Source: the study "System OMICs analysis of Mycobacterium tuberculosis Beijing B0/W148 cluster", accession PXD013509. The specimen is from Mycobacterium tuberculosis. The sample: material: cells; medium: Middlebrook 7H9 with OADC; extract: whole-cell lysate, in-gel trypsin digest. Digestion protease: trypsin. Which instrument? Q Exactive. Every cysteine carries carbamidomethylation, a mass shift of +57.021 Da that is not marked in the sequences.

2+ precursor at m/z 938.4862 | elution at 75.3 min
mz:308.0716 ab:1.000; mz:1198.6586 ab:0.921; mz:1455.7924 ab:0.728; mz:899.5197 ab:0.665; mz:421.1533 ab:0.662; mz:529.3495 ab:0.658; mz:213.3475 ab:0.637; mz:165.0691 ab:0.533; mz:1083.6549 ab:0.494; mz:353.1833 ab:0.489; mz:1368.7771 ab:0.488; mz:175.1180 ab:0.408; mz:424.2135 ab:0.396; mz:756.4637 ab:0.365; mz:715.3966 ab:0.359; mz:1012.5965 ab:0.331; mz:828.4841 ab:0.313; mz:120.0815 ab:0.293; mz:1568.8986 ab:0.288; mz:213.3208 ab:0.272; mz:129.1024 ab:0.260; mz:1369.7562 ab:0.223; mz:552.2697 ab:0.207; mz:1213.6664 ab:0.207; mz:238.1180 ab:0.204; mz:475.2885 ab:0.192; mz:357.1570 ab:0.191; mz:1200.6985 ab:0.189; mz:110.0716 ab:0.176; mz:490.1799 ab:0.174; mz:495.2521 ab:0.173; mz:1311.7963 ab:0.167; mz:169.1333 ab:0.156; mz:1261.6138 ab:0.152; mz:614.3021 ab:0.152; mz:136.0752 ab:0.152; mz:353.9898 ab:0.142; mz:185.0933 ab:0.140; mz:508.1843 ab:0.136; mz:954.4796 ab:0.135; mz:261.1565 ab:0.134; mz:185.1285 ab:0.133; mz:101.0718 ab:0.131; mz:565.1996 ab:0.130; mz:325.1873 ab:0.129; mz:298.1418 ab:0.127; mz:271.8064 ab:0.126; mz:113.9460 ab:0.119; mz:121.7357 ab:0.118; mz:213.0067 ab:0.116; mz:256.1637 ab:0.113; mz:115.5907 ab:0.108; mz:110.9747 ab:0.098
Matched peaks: {"175.1180": "y1", "529.3495": "y4", "715.3966": "y6", "828.4841": "y7", "899.5197": "y8", "1012.5965": "y9", "1083.6549": "y10", "1198.6586": "y11", "1368.7771": "y13", "1455.7924": "y14", "1568.8986": "y15", "308.0716": "b2", "421.1533": "b3", "508.1843": "b4", "565.1996": "b5", "357.1570": "b3-CH4SO", "490.1799": "b4-H2O", "185.1285": "internal-AI", "256.1637": "internal-AIA"}
First choice: M[Oxidation]CLSGIDAIALADQLIR, firm, 99%
Elemental formula: C79H138N22O26S2; Monoisotopic mass: 1874.9594 Da; Mass error: -0.8 ppm; Share of listed intensity explained: 53%; Backbone bonds with an ion: 12 of 16; Species: Mycobacterium tuberculosis; Observed mass: 1874.958 Da; Stretches of unproven order: M1-C2, A12-D13, Q14-I16